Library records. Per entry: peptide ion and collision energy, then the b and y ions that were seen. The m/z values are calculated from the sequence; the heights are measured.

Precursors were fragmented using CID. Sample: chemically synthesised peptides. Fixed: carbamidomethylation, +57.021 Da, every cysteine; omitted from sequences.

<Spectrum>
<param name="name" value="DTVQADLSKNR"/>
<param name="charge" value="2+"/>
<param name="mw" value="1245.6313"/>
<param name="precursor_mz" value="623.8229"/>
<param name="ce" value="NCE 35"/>
<peaks>
<Peak mz="1072.53" rel="0.08" assignment="b10"/>
<Peak mz="1030.56" rel="0.04" assignment="y9"/>
<Peak mz="958.48" rel="0.05" assignment="b9"/>
<Peak mz="931.50" rel="0.30" assignment="y8"/>
<Peak mz="830.39" rel="0.05" assignment="b8"/>
<Peak mz="803.44" rel="0.71" assignment="y7"/>
<Peak mz="743.36" rel="0.04" assignment="b7"/>
<Peak mz="732.40" rel="0.46" assignment="y6"/>
<Peak mz="630.27" rel="0.02" assignment="b6"/>
<Peak mz="617.37" rel="0.32" assignment="y5"/>
<Peak mz="566.31" rel="1.00" assignment="y10(2+)"/>
<Peak mz="515.79" rel="0.53" assignment="y9(2+)"/>
<Peak mz="504.29" rel="0.34" assignment="y4"/>
<Peak mz="479.75" rel="0.02" assignment="b9(2+)"/>
<Peak mz="466.25" rel="0.20" assignment="y8(2+)"/>
<Peak mz="444.21" rel="0.05" assignment="b4"/>
<Peak mz="417.26" rel="0.13" assignment="y3"/>
<Peak mz="402.22" rel="0.03" assignment="y7(2+)"/>
<Peak mz="366.70" rel="0.01" assignment="y6(2+)"/>
<Peak mz="316.15" rel="0.05" assignment="b3"/>
<Peak mz="309.19" rel="0.03" assignment="y5(2+)"/>
<Peak mz="289.16" rel="0.07" assignment="y2"/>
<Peak mz="217.08" rel="0.04" assignment="b2"/>
<Peak mz="175.12" rel="0.01" assignment="y1"/>
</peaks>
</Spectrum>

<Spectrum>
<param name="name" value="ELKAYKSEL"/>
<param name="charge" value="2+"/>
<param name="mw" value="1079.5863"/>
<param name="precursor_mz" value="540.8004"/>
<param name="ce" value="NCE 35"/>
<peaks>
<Peak mz="838.47" rel="0.25" assignment="y7"/>
<Peak mz="710.37" rel="0.50" assignment="y6"/>
<Peak mz="639.33" rel="0.38" assignment="y5"/>
<Peak mz="476.27" rel="1.00" assignment="y4"/>
<Peak mz="475.25" rel="0.38" assignment="b8(2+)"/>
<Peak mz="419.74" rel="0.50" assignment="y7(2+)"/>
</peaks>
</Spectrum>

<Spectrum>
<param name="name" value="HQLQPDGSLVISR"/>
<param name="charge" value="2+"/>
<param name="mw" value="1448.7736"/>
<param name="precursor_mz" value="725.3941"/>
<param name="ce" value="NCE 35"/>
<peaks>
<Peak mz="1312.72" rel="0.04" assignment="y12"/>
<Peak mz="1188.64" rel="0.03" assignment="b11"/>
<Peak mz="1184.66" rel="0.59" assignment="y11"/>
<Peak mz="1075.55" rel="0.04" assignment="b10"/>
<Peak mz="1071.58" rel="0.24" assignment="y10"/>
<Peak mz="976.48" rel="0.01" assignment="b9"/>
<Peak mz="943.52" rel="1.00" assignment="y9"/>
<Peak mz="846.47" rel="0.03" assignment="y8"/>
<Peak mz="731.44" rel="0.16" assignment="y7"/>
<Peak mz="719.35" rel="0.03" assignment="b6"/>
<Peak mz="656.86" rel="0.03" assignment="y12(2+)"/>
<Peak mz="587.39" rel="0.02" assignment="y5"/>
<Peak mz="507.27" rel="0.34" assignment="b4"/>
<Peak mz="474.30" rel="0.03" assignment="y4"/>
<Peak mz="472.26" rel="0.05" assignment="y9(2+)"/>
<Peak mz="379.21" rel="0.08" assignment="b3"/>
<Peak mz="375.24" rel="0.04" assignment="y3"/>
<Peak mz="266.12" rel="0.15" assignment="b2"/>
<Peak mz="262.15" rel="0.02" assignment="y2"/>
</peaks>
</Spectrum>

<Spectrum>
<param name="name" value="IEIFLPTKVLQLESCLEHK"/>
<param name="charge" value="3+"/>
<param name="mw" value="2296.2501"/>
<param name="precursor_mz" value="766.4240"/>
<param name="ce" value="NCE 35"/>
<peaks>
<Peak mz="1355.70" rel="0.01" assignment="y11"/>
<Peak mz="1282.78" rel="0.02" assignment="b11"/>
<Peak mz="1256.63" rel="0.02" assignment="y10"/>
<Peak mz="1154.72" rel="0.02" assignment="b10"/>
<Peak mz="1143.55" rel="0.04" assignment="y9"/>
<Peak mz="1092.59" rel="0.09" assignment="y18(2+)"/>
<Peak mz="1076.08" rel="0.08" assignment="b18(2+)"/>
<Peak mz="1041.63" rel="0.05" assignment="b9"/>
<Peak mz="1028.07" rel="0.79" assignment="y17(2+)"/>
<Peak mz="1015.49" rel="0.10" assignment="y8"/>
<Peak mz="1007.55" rel="0.04" assignment="b17(2+)"/>
<Peak mz="971.53" rel="0.68" assignment="y16(2+)"/>
<Peak mz="942.57" rel="0.02" assignment="b8"/>
<Peak mz="902.40" rel="0.10" assignment="y7"/>
<Peak mz="897.99" rel="0.26" assignment="y15(2+)"/>
<Peak mz="886.49" rel="0.02" assignment="b15(2+)"/>
<Peak mz="841.45" rel="1.00" assignment="y14(2+)"/>
<Peak mz="814.47" rel="0.02" assignment="b7"/>
<Peak mz="806.47" rel="0.01" assignment="b14(2+)"/>
<Peak mz="792.92" rel="0.03" assignment="y13(2+)"/>
<Peak mz="773.36" rel="0.06" assignment="y6"/>
<Peak mz="742.40" rel="0.08" assignment="y12(2+)"/>
<Peak mz="713.42" rel="0.02" assignment="b6"/>
<Peak mz="698.43" rel="0.03" assignment="b12(2+)"/>
<Peak mz="686.33" rel="0.35" assignment="y5"/>
<Peak mz="678.35" rel="0.02" assignment="y11(2+)"/>
<Peak mz="641.89" rel="0.03" assignment="b11(2+)"/>
<Peak mz="628.82" rel="0.02" assignment="y10(2+)"/>
<Peak mz="616.37" rel="0.08" assignment="b5"/>
<Peak mz="577.86" rel="0.02" assignment="b10(2+)"/>
<Peak mz="572.28" rel="0.02" assignment="y9(2+)"/>
<Peak mz="526.30" rel="0.02" assignment="y4"/>
<Peak mz="521.32" rel="0.02" assignment="b9(2+)"/>
<Peak mz="508.25" rel="0.03" assignment="y8(2+)"/>
<Peak mz="503.29" rel="0.10" assignment="b4"/>
<Peak mz="451.71" rel="0.01" assignment="y7(2+)"/>
<Peak mz="413.21" rel="0.02" assignment="y3"/>
<Peak mz="387.18" rel="0.01" assignment="y6(2+)"/>
<Peak mz="356.22" rel="0.04" assignment="b3"/>
<Peak mz="284.17" rel="0.02" assignment="y2"/>
<Peak mz="243.13" rel="0.07" assignment="b2"/>
</peaks>
</Spectrum>

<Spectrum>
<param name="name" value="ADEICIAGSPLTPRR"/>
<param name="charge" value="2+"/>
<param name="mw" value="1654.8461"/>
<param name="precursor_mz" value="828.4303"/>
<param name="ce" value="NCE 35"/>
<peaks>
<Peak mz="1481.74" rel="0.04" assignment="b14"/>
<Peak mz="954.55" rel="0.03" assignment="y9"/>
<Peak mz="883.51" rel="0.02" assignment="y8"/>
<Peak mz="792.91" rel="0.02" assignment="y14(2+)"/>
<Peak mz="741.37" rel="0.01" assignment="b14(2+)"/>
<Peak mz="739.46" rel="0.05" assignment="y6"/>
<Peak mz="735.40" rel="1.00" assignment="y13(2+)"/>
<Peak mz="670.88" rel="0.12" assignment="y12(2+)"/>
<Peak mz="614.33" rel="0.03" assignment="y11(2+)"/>
<Peak mz="589.23" rel="0.02" assignment="b5"/>
<Peak mz="534.32" rel="0.03" assignment="y10(2+)"/>
<Peak mz="477.78" rel="0.01" assignment="y9(2+)"/>
<Peak mz="429.20" rel="0.01" assignment="b4"/>
<Peak mz="428.27" rel="0.02" assignment="y3"/>
<Peak mz="316.11" rel="0.01" assignment="b3"/>
</peaks>
</Spectrum>

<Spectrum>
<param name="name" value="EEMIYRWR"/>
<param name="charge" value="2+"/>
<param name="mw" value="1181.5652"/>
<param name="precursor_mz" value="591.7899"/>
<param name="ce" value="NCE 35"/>
<peaks>
<Peak mz="1008.46" rel="0.13" assignment="b7"/>
<Peak mz="924.49" rel="0.03" assignment="y6"/>
<Peak mz="822.38" rel="0.12" assignment="b6"/>
<Peak mz="793.45" rel="0.03" assignment="y5"/>
<Peak mz="680.36" rel="0.08" assignment="y4"/>
<Peak mz="527.27" rel="0.70" assignment="y7(2+)"/>
<Peak mz="517.30" rel="0.08" assignment="y3"/>
<Peak mz="504.73" rel="0.02" assignment="b7(2+)"/>
<Peak mz="503.22" rel="0.02" assignment="b4"/>
<Peak mz="462.75" rel="1.00" assignment="y6(2+)"/>
<Peak mz="397.23" rel="0.04" assignment="y5(2+)"/>
<Peak mz="390.13" rel="0.07" assignment="b3"/>
<Peak mz="361.20" rel="0.15" assignment="y2"/>
<Peak mz="340.68" rel="0.02" assignment="y4(2+)"/>
<Peak mz="259.09" rel="0.08" assignment="b2"/>
<Peak mz="175.12" rel="0.07" assignment="y1"/>
</peaks>
</Spectrum>

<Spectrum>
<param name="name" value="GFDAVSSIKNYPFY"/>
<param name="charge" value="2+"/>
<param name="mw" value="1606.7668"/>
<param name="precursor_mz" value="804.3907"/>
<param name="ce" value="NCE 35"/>
<peaks>
<Peak mz="1217.62" rel="0.05" assignment="y10"/>
<Peak mz="1182.58" rel="1.00" assignment="b11"/>
<Peak mz="1118.55" rel="0.45" assignment="y9"/>
<Peak mz="1031.52" rel="0.13" assignment="y8"/>
<Peak mz="1019.52" rel="0.08" assignment="b10"/>
<Peak mz="944.49" rel="0.14" assignment="y7"/>
<Peak mz="905.47" rel="0.03" assignment="b9"/>
<Peak mz="831.40" rel="0.36" assignment="y6"/>
<Peak mz="777.38" rel="0.13" assignment="b8"/>
<Peak mz="775.88" rel="0.09" assignment="y13(2+)"/>
<Peak mz="713.85" rel="0.22" assignment="b13(2+)"/>
<Peak mz="703.31" rel="0.05" assignment="y5"/>
<Peak mz="702.35" rel="0.01" assignment="y12(2+)"/>
<Peak mz="664.29" rel="0.08" assignment="b7"/>
<Peak mz="644.83" rel="0.02" assignment="y11(2+)"/>
<Peak mz="640.32" rel="0.14" assignment="b12(2+)"/>
<Peak mz="609.31" rel="0.02" assignment="y10(2+)"/>
<Peak mz="591.79" rel="0.04" assignment="b11(2+)"/>
<Peak mz="589.27" rel="0.09" assignment="y4"/>
<Peak mz="577.26" rel="0.06" assignment="b6"/>
<Peak mz="559.78" rel="0.02" assignment="y9(2+)"/>
<Peak mz="490.23" rel="0.11" assignment="b5"/>
<Peak mz="426.20" rel="0.52" assignment="y3"/>
<Peak mz="391.16" rel="0.05" assignment="b4"/>
<Peak mz="329.15" rel="0.03" assignment="y2"/>
<Peak mz="320.12" rel="0.03" assignment="b3"/>
</peaks>
</Spectrum>

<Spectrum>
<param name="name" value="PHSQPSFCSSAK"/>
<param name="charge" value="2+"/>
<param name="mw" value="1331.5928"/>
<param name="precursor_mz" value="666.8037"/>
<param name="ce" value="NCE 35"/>
<peaks>
<Peak mz="1186.49" rel="0.07" assignment="b11"/>
<Peak mz="1115.46" rel="0.02" assignment="b10"/>
<Peak mz="1098.49" rel="1.00" assignment="y10"/>
<Peak mz="1028.43" rel="0.02" assignment="b9"/>
<Peak mz="1011.46" rel="0.18" assignment="y9"/>
<Peak mz="941.39" rel="0.03" assignment="b8"/>
<Peak mz="883.40" rel="0.88" assignment="y8"/>
<Peak mz="786.35" rel="0.03" assignment="y7"/>
<Peak mz="781.36" rel="0.02" assignment="b7"/>
<Peak mz="699.31" rel="0.02" assignment="y6"/>
<Peak mz="634.29" rel="0.10" assignment="b6"/>
<Peak mz="618.28" rel="0.59" assignment="y11(2+)"/>
<Peak mz="593.75" rel="0.02" assignment="b11(2+)"/>
<Peak mz="558.23" rel="0.01" assignment="b10(2+)"/>
<Peak mz="552.24" rel="0.06" assignment="y5"/>
<Peak mz="549.75" rel="0.02" assignment="y10(2+)"/>
<Peak mz="547.26" rel="0.01" assignment="b5"/>
<Peak mz="450.21" rel="0.16" assignment="b4"/>
<Peak mz="392.21" rel="0.02" assignment="y4"/>
<Peak mz="322.15" rel="0.04" assignment="b3"/>
<Peak mz="317.65" rel="0.01" assignment="b6(2+)"/>
<Peak mz="305.18" rel="0.02" assignment="y3"/>
<Peak mz="235.12" rel="0.66" assignment="b2"/>
<Peak mz="218.15" rel="0.02" assignment="y2"/>
</peaks>
</Spectrum>

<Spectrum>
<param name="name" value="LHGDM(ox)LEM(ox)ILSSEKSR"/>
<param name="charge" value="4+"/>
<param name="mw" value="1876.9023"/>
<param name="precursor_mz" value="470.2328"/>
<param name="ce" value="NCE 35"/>
<peaks>
<Peak mz="959.40" rel="0.02" assignment="b8"/>
<Peak mz="812.36" rel="0.03" assignment="b7"/>
<Peak mz="728.36" rel="0.01" assignment="y12(2+)"/>
<Peak mz="683.32" rel="0.12" assignment="b6"/>
<Peak mz="654.85" rel="0.07" assignment="y11(2+)"/>
<Peak mz="636.80" rel="0.05" assignment="b11(2+)"/>
<Peak mz="598.30" rel="0.53" assignment="y10(2+)"/>
<Peak mz="588.95" rel="0.03" assignment="y15(3+)"/>
<Peak mz="570.23" rel="0.17" assignment="b5"/>
<Peak mz="543.26" rel="0.04" assignment="y14(3+)"/>
<Peak mz="539.59" rel="0.01" assignment="b14(3+)"/>
<Peak mz="536.74" rel="0.09" assignment="b9(2+)"/>
<Peak mz="533.78" rel="1.00" assignment="y9(2+)"/>
<Peak mz="485.91" rel="0.02" assignment="y12(3+)"/>
<Peak mz="480.20" rel="0.08" assignment="b8(2+)"/>
<Peak mz="460.26" rel="0.39" assignment="y8(2+)"/>
<Peak mz="436.90" rel="0.06" assignment="y11(3+)"/>
<Peak mz="423.20" rel="0.02" assignment="b4"/>
<Peak mz="406.68" rel="0.35" assignment="b7(2+)"/>
<Peak mz="403.72" rel="0.27" assignment="y7(2+)"/>
<Peak mz="399.20" rel="0.15" assignment="y10(3+)"/>
<Peak mz="390.25" rel="0.02" assignment="y3"/>
<Peak mz="356.19" rel="0.11" assignment="y9(3+)"/>
<Peak mz="347.18" rel="0.07" assignment="y6(2+)"/>
<Peak mz="342.16" rel="0.11" assignment="b6(2+)"/>
<Peak mz="307.18" rel="0.01" assignment="y8(3+)"/>
<Peak mz="303.66" rel="0.02" assignment="y5(2+)"/>
<Peak mz="285.62" rel="0.06" assignment="b5(2+)"/>
<Peak mz="260.15" rel="0.01" assignment="y4(2+)"/>
<Peak mz="251.15" rel="0.02" assignment="b2"/>
</peaks>
</Spectrum>

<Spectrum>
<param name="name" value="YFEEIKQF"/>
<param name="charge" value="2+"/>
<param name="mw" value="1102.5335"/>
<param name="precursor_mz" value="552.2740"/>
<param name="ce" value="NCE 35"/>
<peaks>
<Peak mz="940.48" rel="0.06" assignment="y7"/>
<Peak mz="938.46" rel="0.39" assignment="b7"/>
<Peak mz="810.40" rel="0.18" assignment="b6"/>
<Peak mz="793.41" rel="1.00" assignment="y6"/>
<Peak mz="682.31" rel="0.33" assignment="b5"/>
<Peak mz="664.37" rel="0.32" assignment="y5"/>
<Peak mz="569.22" rel="0.16" assignment="b4"/>
<Peak mz="535.32" rel="0.36" assignment="y4"/>
<Peak mz="470.74" rel="0.14" assignment="y7(2+)"/>
<Peak mz="469.73" rel="0.39" assignment="b7(2+)"/>
<Peak mz="440.18" rel="0.17" assignment="b3"/>
<Peak mz="422.24" rel="0.40" assignment="y3"/>
<Peak mz="405.71" rel="0.07" assignment="b6(2+)"/>
<Peak mz="397.21" rel="0.01" assignment="y6(2+)"/>
<Peak mz="311.14" rel="0.46" assignment="b2"/>
<Peak mz="294.14" rel="0.13" assignment="y2"/>
<Peak mz="268.17" rel="0.02" assignment="y4(2+)"/>
<Peak mz="166.09" rel="0.11" assignment="y1"/>
</peaks>
</Spectrum>

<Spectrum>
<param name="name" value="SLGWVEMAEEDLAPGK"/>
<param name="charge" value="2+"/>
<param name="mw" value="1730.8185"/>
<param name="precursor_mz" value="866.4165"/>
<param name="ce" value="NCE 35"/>
<peaks>
<Peak mz="1585.72" rel="0.04" assignment="b15"/>
<Peak mz="1531.71" rel="0.05" assignment="y14"/>
<Peak mz="1528.70" rel="0.02" assignment="b14"/>
<Peak mz="1474.69" rel="0.02" assignment="y13"/>
<Peak mz="1431.65" rel="1.00" assignment="b13"/>
<Peak mz="1360.61" rel="0.24" assignment="b12"/>
<Peak mz="1288.61" rel="0.43" assignment="y12"/>
<Peak mz="1247.52" rel="0.09" assignment="b11"/>
<Peak mz="1189.54" rel="0.60" assignment="y11"/>
<Peak mz="1132.50" rel="0.08" assignment="b10"/>
<Peak mz="1060.50" rel="0.26" assignment="y10"/>
<Peak mz="1003.46" rel="0.06" assignment="b9"/>
<Peak mz="929.46" rel="0.32" assignment="y9"/>
<Peak mz="874.41" rel="0.07" assignment="b8"/>
<Peak mz="858.42" rel="0.25" assignment="y8"/>
<Peak mz="822.90" rel="0.07" assignment="y15(2+)"/>
<Peak mz="803.38" rel="0.10" assignment="b7"/>
<Peak mz="766.36" rel="0.03" assignment="y14(2+)"/>
<Peak mz="737.85" rel="0.03" assignment="y13(2+)"/>
<Peak mz="729.38" rel="0.15" assignment="y7"/>
<Peak mz="672.34" rel="0.07" assignment="b6"/>
<Peak mz="644.81" rel="0.05" assignment="y12(2+)"/>
<Peak mz="600.34" rel="0.12" assignment="y6"/>
<Peak mz="543.29" rel="0.11" assignment="b5"/>
<Peak mz="485.31" rel="0.05" assignment="y5"/>
<Peak mz="444.22" rel="0.08" assignment="b4"/>
<Peak mz="372.22" rel="0.27" assignment="y4"/>
<Peak mz="301.19" rel="0.80" assignment="y3"/>
</peaks>
</Spectrum>

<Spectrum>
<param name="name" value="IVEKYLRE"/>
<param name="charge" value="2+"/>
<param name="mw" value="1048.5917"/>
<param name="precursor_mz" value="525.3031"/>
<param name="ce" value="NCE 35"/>
<peaks>
<Peak mz="936.51" rel="0.06" assignment="y7"/>
<Peak mz="837.45" rel="1.00" assignment="y6"/>
<Peak mz="746.44" rel="0.05" assignment="b6"/>
<Peak mz="708.40" rel="0.52" assignment="y5"/>
<Peak mz="633.36" rel="0.08" assignment="b5"/>
<Peak mz="580.31" rel="0.82" assignment="y4"/>
<Peak mz="470.30" rel="0.08" assignment="b4"/>
<Peak mz="468.76" rel="0.69" assignment="y7(2+)"/>
<Peak mz="451.78" rel="0.51" assignment="b7(2+)"/>
<Peak mz="419.23" rel="0.31" assignment="y6(2+)"/>
<Peak mz="417.25" rel="0.21" assignment="y3"/>
<Peak mz="354.71" rel="0.09" assignment="y5(2+)"/>
<Peak mz="342.20" rel="0.10" assignment="b3"/>
<Peak mz="304.16" rel="0.09" assignment="y2"/>
<Peak mz="213.16" rel="0.20" assignment="b2"/>
</peaks>
</Spectrum>